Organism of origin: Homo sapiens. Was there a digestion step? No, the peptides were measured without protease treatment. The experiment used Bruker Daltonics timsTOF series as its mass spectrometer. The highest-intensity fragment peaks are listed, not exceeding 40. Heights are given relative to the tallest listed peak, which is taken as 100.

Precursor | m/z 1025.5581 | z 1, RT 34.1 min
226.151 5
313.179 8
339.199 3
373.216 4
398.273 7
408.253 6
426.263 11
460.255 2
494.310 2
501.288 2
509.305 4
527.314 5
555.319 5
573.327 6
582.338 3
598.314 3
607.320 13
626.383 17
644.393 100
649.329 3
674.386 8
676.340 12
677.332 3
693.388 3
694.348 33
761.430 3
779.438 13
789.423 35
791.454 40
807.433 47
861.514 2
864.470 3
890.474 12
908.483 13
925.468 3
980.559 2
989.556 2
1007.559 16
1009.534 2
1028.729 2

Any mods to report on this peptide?
No reportable modification.

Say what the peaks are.
226.151 -> internal PK, 313.179 -> internal PKS, 373.216 -> internal FPK, 426.263 -> internal PKSI, 460.255 -> internal FPKS, 527.314 -> internal PKSIT, 607.320 -> b5, 626.383 -> y6-H2O, 644.393 -> y6, 676.340 -> b6-H2O, 677.332 -> b6-NH3, 694.348 -> b6, 779.438 -> a7, 789.423 -> b7-H2O, 791.454 -> y7, 807.433 -> b7, 890.474 -> b8-H2O, 908.483 -> b8, 1007.559 -> precursor-H2O

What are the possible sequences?
1) YAFPKSITV (prob. 0.99)

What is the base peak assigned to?
The signal at m/z 644.393 is annotated y6: the last 6 residues (PKSITV), charge 1+.

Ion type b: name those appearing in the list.
b5, b6, b7 and b8.

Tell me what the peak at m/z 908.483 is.
The annotation at m/z 908.483 is b8, which stands for the first 8 residues (YAFPKSIT), charge 1+.

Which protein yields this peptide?
Monocarboxylate transporter 1 (SLC16A1, P53985), residues 34 to 42.